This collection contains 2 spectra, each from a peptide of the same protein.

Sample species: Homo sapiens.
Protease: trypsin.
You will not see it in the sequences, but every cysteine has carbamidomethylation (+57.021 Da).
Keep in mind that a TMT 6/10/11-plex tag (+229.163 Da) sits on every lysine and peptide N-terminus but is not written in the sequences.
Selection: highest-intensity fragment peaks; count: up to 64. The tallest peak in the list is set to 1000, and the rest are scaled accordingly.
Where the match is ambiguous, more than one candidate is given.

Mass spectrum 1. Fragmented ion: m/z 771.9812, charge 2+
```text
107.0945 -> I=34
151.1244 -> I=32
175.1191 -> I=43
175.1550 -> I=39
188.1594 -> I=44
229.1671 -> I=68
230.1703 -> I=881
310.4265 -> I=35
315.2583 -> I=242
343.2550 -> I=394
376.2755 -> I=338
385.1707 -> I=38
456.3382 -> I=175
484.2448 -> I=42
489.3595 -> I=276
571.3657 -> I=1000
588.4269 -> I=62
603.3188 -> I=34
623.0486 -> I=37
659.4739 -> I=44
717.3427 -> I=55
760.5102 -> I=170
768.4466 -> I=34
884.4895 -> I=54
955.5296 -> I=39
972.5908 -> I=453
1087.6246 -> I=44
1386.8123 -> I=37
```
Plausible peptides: {"LLDPDTAVLK": "99%"}
Fragment matches:
ion	m/z
tag ion	230.1703
a1	315.2583
b1	343.2550
y1	376.2755
internal PDTA	385.1707
b2	456.3382
y2	489.3595
b3	571.3657
y3	588.4269
y5	760.5102
b6	884.4895
b7	955.5296
y7	972.5908
y8	1087.6246

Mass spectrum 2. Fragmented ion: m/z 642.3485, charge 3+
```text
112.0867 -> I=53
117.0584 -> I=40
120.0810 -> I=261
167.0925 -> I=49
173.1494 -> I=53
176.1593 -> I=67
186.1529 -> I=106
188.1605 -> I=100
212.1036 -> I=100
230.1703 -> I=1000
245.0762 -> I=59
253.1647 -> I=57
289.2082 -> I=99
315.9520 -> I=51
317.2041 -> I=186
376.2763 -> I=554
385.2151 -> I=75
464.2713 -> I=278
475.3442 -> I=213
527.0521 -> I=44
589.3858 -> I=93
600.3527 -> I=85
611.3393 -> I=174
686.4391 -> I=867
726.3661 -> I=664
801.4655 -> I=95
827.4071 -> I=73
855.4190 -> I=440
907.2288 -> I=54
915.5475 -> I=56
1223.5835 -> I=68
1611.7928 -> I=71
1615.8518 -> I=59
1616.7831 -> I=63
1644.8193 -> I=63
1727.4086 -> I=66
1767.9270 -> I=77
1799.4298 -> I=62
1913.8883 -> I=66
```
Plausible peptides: {"SFFDELRDPNVK": "90%"}
Fragment matches:
ion	m/z
imm(R-NH3)	112.0867
imm(F)	120.0810
internal PN	212.1036
tag ion	230.1703
internal DE	245.0762
a1	289.2082
b1	317.2041
y1	376.2763
b2	464.2713
y2	475.3442
y3	589.3858
y8^2	600.3527
b3	611.3393
y4	686.4391
b4	726.3661
y5	801.4655

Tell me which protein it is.
Glycogen synthase kinase-3 beta (GSK3B, P49841).

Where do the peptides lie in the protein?
LLDPDTAVLK (188-197), SFFDELRDPNVK (338-349).

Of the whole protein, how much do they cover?
22 of 420 residues; coverage 5%.